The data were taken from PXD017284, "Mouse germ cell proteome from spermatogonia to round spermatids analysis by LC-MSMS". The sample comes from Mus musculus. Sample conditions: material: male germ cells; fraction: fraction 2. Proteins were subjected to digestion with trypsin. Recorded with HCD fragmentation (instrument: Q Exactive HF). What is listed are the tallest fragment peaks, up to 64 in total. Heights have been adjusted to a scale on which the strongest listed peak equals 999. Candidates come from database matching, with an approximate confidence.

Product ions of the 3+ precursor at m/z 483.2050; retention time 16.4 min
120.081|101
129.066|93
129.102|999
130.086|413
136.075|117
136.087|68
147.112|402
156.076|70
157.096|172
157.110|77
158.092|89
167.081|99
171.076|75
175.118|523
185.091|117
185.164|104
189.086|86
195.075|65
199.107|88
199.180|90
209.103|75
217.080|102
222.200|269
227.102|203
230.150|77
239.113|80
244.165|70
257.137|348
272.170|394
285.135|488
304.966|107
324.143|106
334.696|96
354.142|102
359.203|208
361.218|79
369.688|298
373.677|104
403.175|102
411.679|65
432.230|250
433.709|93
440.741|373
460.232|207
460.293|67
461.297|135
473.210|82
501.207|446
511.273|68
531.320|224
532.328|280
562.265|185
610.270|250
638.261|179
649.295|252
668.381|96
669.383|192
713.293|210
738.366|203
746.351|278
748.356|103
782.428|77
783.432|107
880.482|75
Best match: HFSEHPSM[+15.9949]SNMK
Probability: 0.65
Could also be: HFSEHPSMSNM[+15.9949]K [0.30]
The doubt is over which residue is modified.
Protein match: 17S U2 SnRNP complex component HTATSF1 (Htatsf1, Q8BGC0)
Position in protein: 402-413
Fragment ions, taking the likeliest candidate:
147.112  y1
713.293  y6
285.135  b2
501.207  b4
638.261  b5
411.679  b7^2
129.102  y1-H2O
130.086  y1-NH3
562.265  y5-CH4SO
649.295  y6-CH4SO
746.351  y7-CH4SO
257.137  a2
473.210  a4
610.270  a5
354.142  internal SEH
120.081  imm F